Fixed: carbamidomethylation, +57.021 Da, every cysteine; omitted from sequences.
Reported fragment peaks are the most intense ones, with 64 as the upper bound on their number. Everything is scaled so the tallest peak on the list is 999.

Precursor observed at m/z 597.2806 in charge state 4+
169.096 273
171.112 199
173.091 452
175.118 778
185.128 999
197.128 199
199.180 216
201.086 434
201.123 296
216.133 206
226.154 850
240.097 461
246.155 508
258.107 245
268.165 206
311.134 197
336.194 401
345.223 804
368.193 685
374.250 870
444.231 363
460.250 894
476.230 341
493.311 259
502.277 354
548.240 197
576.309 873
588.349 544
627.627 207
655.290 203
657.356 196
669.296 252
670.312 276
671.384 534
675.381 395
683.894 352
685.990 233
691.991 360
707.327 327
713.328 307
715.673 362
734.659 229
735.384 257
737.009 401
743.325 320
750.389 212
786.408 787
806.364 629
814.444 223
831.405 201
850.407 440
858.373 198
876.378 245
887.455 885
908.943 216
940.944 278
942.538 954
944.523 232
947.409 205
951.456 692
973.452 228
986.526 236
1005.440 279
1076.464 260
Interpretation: LAEQAERFDEM(+15.99)VTDM(+15.99)KDVAR 0.90
Mods: oxidation on M11 and oxidation on M15
Monoisotopic mass: 2385.0941 Da
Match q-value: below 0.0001
Protein match: 14-3-3 domain-containing protein (PTTT1_LOCUS22223, A0A8J9X2B9)
Neutral mass: 2385.093 Da
Residues the ladder does not order: L1-A2, E3-V12
Fragment ions: y(1) (175.118); y(2) (246.155); y(3) (345.223); y(4) (460.250); y(5) (588.349); y(6) (735.384); y(6)^2+ (368.193); y(7) (850.407); y(8) (951.456); y(8)^2+ (476.230); y(18)^3+ (734.659); b(2) (185.128); y(6)-CH4SO (671.384); y(6)-CH4SO^2+ (336.194); y(7)-CH4SO (786.408); y(8)-CH4SO (887.455); y(8)-CH4SO^2+ (444.231); y(9)-CH4SO (986.526); y(11)-NH3^2+ (655.290)

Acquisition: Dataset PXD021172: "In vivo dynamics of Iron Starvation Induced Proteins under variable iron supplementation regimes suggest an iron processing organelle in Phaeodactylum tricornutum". In terms of species, the sample is from Phaeodactylum tricornutum. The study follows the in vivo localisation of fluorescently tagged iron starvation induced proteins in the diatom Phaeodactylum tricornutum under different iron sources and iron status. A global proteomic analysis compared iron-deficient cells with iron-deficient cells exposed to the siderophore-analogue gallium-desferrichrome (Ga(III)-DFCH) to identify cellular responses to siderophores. Cleavage enzyme: trypsin. Source instrument: Q Exactive Plus.